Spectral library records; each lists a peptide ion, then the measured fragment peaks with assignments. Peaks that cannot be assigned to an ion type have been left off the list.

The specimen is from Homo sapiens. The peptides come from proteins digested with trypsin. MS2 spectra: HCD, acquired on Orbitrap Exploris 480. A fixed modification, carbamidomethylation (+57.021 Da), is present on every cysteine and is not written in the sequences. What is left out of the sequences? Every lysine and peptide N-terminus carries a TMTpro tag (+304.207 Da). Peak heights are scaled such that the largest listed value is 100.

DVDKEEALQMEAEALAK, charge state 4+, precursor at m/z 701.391
157.134 6 internal AL-CO
185.129 6 internal AL
201.087 13 internal EA
242.151 7 internal LQ
261.091 7 internal ME
272.125 6 internal AEA
305.215 22 tag ion
420.242 6 b1
451.320 100 y1
522.358 69 y2
533.823 17 b4^2
598.346 21 b5^2
634.338 7 b3
635.441 16 y3
662.866 47 b6^2
698.385 83 b7^2
706.480 6 y4
754.927 45 b8^2
818.956 45 b9^2
884.477 7 b10^2
949.000 7 b11^2
Confidence in the match: 0.99

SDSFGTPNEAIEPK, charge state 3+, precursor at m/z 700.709
120.081 11 immonium F
181.097 4 internal TP-H2O
184.108 6 internal PN-CO
199.108 3 internal TP
212.103 37 internal PN
226.083 3 internal NE-H2O
244.093 7 internal NE
274.690 15 y2^2
297.119 3 internal NEA-H2O
305.215 12 tag ion
313.151 6 internal TPN
315.130 6 internal NEA
341.146 39 internal PNE
392.247 4 b1
412.183 17 internal PNEA
451.320 33 y1
507.274 14 b2
548.373 100 y2
576.296 4 b3-H2O
594.306 16 b3
659.406 16 y3-H2O
677.416 12 y3
713.380 9 a4
723.365 3 b4-H2O
741.375 18 b4
790.500 7 y4
798.396 25 b5
861.538 3 y5
871.449 17 a6
881.434 19 b6-H2O
899.444 49 b6
Confidence in the match: 0.99

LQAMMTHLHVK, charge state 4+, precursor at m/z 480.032
110.071 62 immonium H
209.139 5 internal HV-CO
223.155 11 internal HL-CO
237.134 5 internal HV
239.114 15 internal TH
251.150 15 internal HL
305.214 56 tag ion
344.227 9 y3^2
352.144 6 internal MTH-H2O
352.198 9 internal THL
370.154 17 internal MTH
390.303 28 a1
400.769 6 y4^2
418.298 100 b1
451.320 76 y1
469.299 5 y5^2
483.237 5 internal MTHL
501.195 4 internal MMTH
518.362 5 a2
519.823 6 y6^2
546.357 44 b2
550.388 36 y2
585.341 4 y7^2
585.844 4 y7^2 iso1
589.400 6 a3
600.367 8 b3-NH3
617.394 29 b3
687.447 40 y3
748.433 5 b4
800.531 12 y4
Confidence in the match: 0.99